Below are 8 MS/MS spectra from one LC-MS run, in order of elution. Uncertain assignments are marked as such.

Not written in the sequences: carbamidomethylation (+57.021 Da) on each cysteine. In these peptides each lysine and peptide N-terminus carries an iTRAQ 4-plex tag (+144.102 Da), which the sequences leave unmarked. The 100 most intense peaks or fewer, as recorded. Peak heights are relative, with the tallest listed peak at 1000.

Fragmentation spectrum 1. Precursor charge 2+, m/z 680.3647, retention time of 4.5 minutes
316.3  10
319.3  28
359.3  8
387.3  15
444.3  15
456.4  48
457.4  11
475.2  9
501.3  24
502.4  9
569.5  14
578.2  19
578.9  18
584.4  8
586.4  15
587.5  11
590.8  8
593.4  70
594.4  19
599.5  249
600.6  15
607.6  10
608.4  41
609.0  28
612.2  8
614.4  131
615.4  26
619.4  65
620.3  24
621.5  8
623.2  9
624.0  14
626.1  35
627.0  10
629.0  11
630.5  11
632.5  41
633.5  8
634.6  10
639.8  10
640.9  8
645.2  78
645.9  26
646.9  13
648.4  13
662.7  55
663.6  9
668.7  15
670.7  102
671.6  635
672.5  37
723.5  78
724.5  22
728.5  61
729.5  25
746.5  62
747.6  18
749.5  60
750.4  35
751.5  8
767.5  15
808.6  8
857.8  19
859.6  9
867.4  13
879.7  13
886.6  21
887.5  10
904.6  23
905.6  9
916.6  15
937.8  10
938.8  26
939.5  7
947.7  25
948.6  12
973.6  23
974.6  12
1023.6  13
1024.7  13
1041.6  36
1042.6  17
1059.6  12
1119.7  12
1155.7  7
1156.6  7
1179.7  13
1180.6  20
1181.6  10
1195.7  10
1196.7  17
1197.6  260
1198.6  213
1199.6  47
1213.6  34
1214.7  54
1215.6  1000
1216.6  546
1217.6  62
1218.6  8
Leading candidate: no confident match

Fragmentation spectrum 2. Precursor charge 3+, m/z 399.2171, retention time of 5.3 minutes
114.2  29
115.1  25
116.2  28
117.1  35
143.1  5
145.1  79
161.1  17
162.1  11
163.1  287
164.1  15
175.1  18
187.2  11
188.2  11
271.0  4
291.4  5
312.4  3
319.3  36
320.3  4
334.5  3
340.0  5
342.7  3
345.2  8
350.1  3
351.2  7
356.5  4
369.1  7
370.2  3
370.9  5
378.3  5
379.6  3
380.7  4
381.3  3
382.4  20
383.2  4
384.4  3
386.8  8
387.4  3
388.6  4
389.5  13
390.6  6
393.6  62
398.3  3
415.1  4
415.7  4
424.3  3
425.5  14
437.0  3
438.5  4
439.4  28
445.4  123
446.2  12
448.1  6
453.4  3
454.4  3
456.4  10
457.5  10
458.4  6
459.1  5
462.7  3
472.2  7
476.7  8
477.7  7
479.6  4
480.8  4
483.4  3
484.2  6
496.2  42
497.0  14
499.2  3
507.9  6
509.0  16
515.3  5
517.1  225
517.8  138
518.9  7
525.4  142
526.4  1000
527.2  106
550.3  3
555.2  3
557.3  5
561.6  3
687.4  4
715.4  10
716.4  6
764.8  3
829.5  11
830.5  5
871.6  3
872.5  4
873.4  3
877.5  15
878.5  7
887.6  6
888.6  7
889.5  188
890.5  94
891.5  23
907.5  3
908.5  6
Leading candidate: unidentified

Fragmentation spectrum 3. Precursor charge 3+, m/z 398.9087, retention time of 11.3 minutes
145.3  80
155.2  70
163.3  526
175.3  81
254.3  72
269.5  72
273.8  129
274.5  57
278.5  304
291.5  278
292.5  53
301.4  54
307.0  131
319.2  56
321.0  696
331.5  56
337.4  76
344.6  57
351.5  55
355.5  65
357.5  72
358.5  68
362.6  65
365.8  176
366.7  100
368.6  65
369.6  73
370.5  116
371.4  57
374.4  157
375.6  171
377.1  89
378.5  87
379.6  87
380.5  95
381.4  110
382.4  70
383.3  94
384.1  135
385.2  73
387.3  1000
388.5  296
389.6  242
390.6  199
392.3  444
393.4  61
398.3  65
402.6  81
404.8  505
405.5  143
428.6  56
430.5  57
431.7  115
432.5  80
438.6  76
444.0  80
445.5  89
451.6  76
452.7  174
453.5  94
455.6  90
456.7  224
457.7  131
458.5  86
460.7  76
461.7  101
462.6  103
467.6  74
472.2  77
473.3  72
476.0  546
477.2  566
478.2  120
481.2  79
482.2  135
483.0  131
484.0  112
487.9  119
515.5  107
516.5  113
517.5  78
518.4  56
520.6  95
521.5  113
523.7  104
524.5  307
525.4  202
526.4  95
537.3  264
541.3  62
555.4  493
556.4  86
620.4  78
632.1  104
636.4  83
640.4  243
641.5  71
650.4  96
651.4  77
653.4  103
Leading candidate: unidentified

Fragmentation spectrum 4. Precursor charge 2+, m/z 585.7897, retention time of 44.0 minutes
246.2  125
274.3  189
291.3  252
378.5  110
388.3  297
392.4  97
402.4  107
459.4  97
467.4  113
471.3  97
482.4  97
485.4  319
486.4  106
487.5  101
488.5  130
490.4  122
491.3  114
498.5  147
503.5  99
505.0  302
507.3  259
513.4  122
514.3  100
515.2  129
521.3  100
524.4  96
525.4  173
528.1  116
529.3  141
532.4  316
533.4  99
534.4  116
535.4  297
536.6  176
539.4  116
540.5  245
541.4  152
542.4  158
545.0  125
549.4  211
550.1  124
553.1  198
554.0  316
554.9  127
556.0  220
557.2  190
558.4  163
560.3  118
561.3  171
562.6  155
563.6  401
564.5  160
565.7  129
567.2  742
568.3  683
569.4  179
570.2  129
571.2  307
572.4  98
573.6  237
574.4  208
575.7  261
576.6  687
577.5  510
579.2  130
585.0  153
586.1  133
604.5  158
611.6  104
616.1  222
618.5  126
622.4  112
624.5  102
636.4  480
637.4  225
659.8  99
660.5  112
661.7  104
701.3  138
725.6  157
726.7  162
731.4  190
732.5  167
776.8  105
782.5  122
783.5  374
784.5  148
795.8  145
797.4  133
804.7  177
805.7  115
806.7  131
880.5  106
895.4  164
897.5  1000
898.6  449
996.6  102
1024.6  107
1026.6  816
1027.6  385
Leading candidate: ENFSCLTR (high)
Fragment matches: 246.2 a1, 274.3 b1, 388.3 b2, 507.3 a3, 535.4 b3, 549.4 y4, 576.6 p-H2O^2+, 622.4 b4, 636.4 y5, 637.4 y5 13C, 782.5 b5, 783.5 y6, 784.5 y6 13C, 880.5 y7-NH3, 895.4 b6, 897.5 y7, 898.6 y7 13C, 996.6 b7

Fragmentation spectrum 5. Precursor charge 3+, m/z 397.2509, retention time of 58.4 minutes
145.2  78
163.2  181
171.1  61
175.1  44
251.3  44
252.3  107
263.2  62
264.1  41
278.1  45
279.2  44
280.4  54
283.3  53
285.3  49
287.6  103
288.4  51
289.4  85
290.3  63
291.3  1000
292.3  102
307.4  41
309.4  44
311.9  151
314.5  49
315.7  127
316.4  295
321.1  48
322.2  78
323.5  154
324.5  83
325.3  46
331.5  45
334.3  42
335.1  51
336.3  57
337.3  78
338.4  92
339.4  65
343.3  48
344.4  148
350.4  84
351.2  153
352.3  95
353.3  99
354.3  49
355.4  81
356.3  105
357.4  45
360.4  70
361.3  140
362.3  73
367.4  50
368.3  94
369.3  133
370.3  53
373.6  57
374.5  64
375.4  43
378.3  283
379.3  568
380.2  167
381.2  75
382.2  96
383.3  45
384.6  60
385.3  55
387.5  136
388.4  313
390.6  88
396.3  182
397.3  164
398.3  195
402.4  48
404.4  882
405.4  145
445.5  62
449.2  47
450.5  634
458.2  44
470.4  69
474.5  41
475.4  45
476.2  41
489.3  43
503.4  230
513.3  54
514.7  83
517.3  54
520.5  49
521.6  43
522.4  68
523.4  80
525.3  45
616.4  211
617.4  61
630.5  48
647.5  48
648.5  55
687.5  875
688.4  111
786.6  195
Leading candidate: VSGDLVALK (moderate); alternatively LSDGVAVLK (very low)
The fragments do not clearly separate these candidates.
Fragment matches (best match): 252.3 b4^2+, 291.3 y1, 344.4 y5^2+, 360.4 a3, 388.4 b3, 404.4 y2, 405.4 y2 13C, 450.5 b8^2+, 503.4 b4, 616.4 b5, 617.4 b5 13C, 687.5 y5, 688.4 y5 13C, 786.6 b7

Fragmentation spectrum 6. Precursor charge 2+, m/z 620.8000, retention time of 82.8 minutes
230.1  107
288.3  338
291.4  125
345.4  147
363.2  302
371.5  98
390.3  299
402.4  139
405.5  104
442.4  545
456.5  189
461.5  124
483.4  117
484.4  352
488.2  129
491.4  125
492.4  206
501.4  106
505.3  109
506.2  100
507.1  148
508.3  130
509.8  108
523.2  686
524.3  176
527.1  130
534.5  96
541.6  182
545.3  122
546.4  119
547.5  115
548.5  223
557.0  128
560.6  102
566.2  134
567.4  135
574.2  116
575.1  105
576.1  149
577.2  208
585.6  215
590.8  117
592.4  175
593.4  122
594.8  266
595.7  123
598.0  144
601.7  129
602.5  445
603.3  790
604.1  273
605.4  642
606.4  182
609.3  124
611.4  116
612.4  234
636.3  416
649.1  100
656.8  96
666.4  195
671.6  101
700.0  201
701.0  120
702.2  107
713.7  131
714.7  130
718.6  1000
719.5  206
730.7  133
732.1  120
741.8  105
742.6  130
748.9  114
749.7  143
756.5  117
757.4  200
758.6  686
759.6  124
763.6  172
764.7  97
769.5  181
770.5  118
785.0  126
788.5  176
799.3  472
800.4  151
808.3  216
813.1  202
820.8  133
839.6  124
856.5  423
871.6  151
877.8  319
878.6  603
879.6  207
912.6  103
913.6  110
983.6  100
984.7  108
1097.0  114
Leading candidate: ALLYLCGGDD (low)
Fragment matches: 363.2 y4, 442.4 b3, 523.2 y5, 524.3 y5 13C, 605.4 b4, 606.4 b4 13C, 636.3 y6, 718.6 b5, 719.5 b5 13C, 799.3 y7, 800.4 y7 13C, 878.6 b6, 879.6 b6 13C, 912.6 y8

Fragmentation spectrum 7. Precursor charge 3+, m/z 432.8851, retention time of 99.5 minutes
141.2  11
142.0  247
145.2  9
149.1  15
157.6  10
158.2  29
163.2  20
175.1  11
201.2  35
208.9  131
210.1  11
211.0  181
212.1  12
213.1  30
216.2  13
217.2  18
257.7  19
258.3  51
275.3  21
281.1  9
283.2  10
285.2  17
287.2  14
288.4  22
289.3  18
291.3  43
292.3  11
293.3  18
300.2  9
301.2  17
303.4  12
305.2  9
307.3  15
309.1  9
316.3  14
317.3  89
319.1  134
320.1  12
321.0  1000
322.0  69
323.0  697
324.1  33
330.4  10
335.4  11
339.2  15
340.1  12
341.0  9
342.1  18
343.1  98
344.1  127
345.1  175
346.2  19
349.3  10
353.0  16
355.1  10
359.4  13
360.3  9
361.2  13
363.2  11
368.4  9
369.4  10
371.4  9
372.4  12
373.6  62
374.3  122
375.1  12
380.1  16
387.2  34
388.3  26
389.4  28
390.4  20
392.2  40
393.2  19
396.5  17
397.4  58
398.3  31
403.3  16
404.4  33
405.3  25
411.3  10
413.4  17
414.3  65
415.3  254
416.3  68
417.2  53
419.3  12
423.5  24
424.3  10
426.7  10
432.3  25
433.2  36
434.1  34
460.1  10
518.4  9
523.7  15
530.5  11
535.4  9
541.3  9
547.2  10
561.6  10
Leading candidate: no confident match

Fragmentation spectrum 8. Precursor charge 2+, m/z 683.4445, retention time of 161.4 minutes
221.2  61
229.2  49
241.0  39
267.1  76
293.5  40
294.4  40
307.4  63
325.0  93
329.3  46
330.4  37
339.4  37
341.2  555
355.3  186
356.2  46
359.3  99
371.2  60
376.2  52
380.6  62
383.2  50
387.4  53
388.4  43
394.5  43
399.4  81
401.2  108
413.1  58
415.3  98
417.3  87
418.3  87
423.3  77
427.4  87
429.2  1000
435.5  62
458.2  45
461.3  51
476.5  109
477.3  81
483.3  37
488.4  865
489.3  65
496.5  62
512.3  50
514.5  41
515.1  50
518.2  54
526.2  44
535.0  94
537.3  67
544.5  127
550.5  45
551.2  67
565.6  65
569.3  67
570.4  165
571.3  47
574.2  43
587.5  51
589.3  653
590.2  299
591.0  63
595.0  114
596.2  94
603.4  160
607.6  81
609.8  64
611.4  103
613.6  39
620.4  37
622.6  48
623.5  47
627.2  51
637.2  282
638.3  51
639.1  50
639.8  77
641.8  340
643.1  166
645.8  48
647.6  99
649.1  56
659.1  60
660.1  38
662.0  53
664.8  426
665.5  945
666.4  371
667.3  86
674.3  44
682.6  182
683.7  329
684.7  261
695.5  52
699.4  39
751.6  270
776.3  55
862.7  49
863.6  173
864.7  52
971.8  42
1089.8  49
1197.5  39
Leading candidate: unidentified

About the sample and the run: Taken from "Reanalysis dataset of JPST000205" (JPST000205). The specimen is from Homo sapiens. Proteolysis was carried out with trypsin. Tandem mass spectra were obtained on LTQ Orbitrap Velos. The fragment scans are low resolution (about ±0.5 m/z).